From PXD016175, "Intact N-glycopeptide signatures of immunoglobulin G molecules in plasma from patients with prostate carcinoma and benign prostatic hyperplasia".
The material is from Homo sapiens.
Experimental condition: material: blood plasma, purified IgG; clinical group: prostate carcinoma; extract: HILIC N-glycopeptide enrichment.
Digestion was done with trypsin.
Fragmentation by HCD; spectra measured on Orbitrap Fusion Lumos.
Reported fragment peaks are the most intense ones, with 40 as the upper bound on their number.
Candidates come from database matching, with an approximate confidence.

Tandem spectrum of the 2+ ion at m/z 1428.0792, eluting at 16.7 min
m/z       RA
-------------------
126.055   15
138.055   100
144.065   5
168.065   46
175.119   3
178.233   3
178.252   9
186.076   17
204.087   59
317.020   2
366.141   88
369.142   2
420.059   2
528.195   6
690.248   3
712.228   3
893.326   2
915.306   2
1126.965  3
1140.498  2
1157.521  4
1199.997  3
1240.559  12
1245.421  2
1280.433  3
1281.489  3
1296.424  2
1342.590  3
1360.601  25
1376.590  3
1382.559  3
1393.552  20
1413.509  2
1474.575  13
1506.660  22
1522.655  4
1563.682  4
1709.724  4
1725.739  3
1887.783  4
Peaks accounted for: no assignments
Best hit: not identified
Observed mass: 2854.144 Da